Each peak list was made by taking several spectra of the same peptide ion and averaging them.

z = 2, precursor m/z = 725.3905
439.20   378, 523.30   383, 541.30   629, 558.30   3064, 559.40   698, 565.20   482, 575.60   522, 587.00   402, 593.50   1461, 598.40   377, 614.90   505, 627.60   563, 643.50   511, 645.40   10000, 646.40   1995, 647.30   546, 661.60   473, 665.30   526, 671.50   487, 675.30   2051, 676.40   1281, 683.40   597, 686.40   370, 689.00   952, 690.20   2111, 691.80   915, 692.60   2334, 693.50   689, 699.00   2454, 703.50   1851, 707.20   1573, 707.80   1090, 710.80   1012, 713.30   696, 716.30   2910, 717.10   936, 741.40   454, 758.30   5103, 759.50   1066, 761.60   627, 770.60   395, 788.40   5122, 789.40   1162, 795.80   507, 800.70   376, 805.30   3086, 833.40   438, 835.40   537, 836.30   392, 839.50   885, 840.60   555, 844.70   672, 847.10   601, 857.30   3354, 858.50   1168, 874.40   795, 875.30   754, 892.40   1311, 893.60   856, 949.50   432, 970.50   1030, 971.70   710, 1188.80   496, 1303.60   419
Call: FNFALVLSPEANK, 99%
PTMs: none | Calculated monoisotopic mass: 1448.7664 Da | Protein match: Pre-mRNA-splicing factor cwf11 (cwf11, O94508) | Taxon: Schizosaccharomyces pombe
Peak labels:
- 558.30: y5
- 645.40: y6
- 758.30: y7
- 857.30: y8
- 970.50: y9
- 1188.80: y11
- 593.50: b5
- 805.30: b7
- 892.40: b8
- 1303.60: b12
- 541.30: y5-NH3
- 741.40: y7-NH3
- 839.50: y8-H2O
- 675.30: b6-NH3
- 788.40: b7-NH3
- 874.40: b8-H2O
- 565.20: a5
- 716.30: prec-H2O++
- 559.40: y5 isotope
- 646.40: y6 isotope
- 789.40: b7-NH3 isotope
- 840.60: y8-H2O isotope
- 893.60: b8 isotope

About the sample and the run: Sample from Schizosaccharomyces pombe. Fragmentation | CID. Low-resolution MS/MS; allow 0.5 m/z on fragment masses.